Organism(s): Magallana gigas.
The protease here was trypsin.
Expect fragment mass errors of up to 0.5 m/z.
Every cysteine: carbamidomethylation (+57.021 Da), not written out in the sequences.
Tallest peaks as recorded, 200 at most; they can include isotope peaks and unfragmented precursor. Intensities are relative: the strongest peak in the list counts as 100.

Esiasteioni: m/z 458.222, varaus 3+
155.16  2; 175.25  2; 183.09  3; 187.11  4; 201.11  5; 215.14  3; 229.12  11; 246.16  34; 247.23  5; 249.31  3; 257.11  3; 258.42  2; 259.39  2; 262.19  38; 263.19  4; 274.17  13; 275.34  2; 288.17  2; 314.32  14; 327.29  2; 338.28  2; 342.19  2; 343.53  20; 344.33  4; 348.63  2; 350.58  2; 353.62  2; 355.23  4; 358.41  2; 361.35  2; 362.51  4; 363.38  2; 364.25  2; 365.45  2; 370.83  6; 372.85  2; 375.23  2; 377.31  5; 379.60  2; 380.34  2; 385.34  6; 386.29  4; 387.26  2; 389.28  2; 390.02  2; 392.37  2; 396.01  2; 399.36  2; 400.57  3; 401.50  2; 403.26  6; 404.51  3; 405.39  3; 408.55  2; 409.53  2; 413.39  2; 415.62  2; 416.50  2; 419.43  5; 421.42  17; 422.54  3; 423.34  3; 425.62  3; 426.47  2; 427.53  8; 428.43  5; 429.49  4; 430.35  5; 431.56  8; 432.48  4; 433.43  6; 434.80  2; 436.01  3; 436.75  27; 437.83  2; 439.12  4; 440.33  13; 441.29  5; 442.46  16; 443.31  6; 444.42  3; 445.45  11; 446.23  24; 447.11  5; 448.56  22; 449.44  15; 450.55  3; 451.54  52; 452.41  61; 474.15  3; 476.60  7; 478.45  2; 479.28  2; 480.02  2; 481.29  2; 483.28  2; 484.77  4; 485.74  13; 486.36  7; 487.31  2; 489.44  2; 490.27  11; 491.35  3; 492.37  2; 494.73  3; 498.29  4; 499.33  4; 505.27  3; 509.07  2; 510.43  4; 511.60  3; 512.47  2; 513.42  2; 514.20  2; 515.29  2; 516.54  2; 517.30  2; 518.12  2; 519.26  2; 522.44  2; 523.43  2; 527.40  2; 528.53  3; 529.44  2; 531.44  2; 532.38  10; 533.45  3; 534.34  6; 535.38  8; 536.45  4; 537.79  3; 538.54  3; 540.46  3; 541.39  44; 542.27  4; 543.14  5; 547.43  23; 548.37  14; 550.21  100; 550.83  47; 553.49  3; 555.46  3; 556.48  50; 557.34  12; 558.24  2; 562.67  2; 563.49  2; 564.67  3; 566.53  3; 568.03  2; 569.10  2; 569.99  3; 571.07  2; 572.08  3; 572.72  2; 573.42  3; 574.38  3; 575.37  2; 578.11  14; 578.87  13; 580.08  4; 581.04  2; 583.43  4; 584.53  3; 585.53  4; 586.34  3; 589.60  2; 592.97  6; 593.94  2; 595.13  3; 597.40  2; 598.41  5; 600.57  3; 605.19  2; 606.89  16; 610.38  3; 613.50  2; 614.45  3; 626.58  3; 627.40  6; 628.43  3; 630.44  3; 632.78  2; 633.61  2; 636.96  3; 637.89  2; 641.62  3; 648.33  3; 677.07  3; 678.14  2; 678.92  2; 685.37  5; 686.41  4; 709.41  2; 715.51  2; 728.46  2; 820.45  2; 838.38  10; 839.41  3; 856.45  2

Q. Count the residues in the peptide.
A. Number of residues: 11.

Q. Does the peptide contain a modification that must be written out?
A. No, nothing to report.

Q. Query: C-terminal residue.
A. The residue is arginine (R).

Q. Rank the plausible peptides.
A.
1. CLEETLHIDSR - 0.99

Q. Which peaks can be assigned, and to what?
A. 246.16 -> a(2), 262.19 -> y(2), 274.17 -> b(2), 314.32 -> y(5)(2+), 403.26 -> b(3), 421.42 -> y(7)(2+), 442.46 -> b(7)(2+), 452.41 -> precursor-H2O(3+), 485.74 -> y(8)(2+), 490.27 -> y(4), 491.35 -> y(4) M+1, 532.38 -> b(4), 533.45 -> b(4) M+1, 541.39 -> y(9)-H2O(2+), 547.43 -> b(9)-H2O(2+), 550.21 -> y(9)(2+), 556.48 -> b(9)(2+), 606.89 -> y(10)(2+)